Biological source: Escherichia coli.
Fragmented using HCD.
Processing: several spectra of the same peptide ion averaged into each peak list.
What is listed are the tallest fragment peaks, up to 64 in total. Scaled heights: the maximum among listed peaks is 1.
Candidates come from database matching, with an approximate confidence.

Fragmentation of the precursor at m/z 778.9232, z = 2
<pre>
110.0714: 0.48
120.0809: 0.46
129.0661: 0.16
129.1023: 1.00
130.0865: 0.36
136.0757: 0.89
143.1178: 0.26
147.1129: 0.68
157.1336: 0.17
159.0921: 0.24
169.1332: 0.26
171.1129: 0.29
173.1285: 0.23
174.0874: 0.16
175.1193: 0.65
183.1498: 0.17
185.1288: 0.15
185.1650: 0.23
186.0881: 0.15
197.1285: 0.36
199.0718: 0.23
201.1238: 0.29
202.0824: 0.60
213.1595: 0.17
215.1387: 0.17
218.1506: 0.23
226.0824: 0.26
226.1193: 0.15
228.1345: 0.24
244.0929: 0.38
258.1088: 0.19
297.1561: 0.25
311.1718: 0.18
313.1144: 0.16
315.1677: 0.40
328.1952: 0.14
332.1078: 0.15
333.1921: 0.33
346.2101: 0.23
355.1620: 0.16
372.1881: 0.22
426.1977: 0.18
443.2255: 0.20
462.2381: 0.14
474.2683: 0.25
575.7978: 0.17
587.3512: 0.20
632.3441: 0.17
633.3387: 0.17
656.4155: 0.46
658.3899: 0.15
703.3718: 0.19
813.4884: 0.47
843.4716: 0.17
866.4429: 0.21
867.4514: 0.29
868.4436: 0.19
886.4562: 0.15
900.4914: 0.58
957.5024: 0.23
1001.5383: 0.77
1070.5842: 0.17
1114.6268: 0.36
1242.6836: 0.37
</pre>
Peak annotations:
mz,ion
147.1129,y1 +K
218.1506,y2 +A
346.2101,y3 +Q
474.2683,y4 +Q
587.3512,y5 +L
658.3899,y6 +A
843.4716,y8 +GQ
900.4914,y9 +G
1001.5383,y10 +T
1114.6268,y11 +L
1242.6836,y13 +GA
202.0824,b2 +NS
315.1677,b3 +L
372.1881,b4 +G
443.2255,b5 +A
129.1023,y1-H2O
130.0865,y1-NH3
201.1238,y2-NH3
328.1952,y3-H2O
297.1561,b3-H2O
355.1620,b4-NH3
426.1977,b5-NH3
174.0874,a2
Suggested sequence: NSLGALTGGQALQQAK (0.99)
Molecular formula: C65H113N21O23
Monoisotopic mass: 1555.8318 Da
Protein match: Isocitrate lyase (aceA, P0A9G6)
Residues whose order the peaks leave open: N1-S2, G9-Q10